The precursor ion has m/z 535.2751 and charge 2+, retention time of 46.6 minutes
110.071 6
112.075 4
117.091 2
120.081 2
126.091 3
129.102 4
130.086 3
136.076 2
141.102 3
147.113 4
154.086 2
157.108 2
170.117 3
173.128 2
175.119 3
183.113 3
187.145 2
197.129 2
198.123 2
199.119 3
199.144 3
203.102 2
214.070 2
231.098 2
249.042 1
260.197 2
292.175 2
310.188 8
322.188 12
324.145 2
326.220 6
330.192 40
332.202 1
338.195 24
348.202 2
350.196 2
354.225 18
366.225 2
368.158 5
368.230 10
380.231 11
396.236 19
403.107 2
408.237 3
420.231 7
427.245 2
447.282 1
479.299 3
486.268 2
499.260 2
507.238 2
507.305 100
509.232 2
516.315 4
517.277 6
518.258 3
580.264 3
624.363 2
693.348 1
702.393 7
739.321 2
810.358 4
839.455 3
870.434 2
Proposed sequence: TEHWANALK
Match confidence: 0.90
Modified residues: none; Formula: C48H72N14O14; Theoretical neutral mass: 1068.5352 Da; Precursor error: +0.4 ppm; Matched intensity: 14%; Bond coverage: 6 of 8; From protein: Probable reductase (Rv1869c, P95146); Protein positions: 295-303; Taxon: Mycobacterium tuberculosis; Measured neutral mass: 1068.536 Da
Fragment assignments:
* 147.113 = y1
* 260.197 = y2
* 516.315 = y5
* 702.393 = y6
* 839.455 = y7
* 420.231 = y7++
* 231.098 = b2
* 368.158 = b3
* 739.321 = b6
* 810.358 = b7
* 129.102 = y1-H2O
* 130.086 = y1-NH3
* 203.102 = a2
* 110.071 = imm(H)

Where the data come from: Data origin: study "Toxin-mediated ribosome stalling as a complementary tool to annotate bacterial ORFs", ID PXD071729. The biological source of the sample is Mycobacterium tuberculosis H37Rv. Protease used: trypsin. Acquisition was done on Orbitrap Eclipse.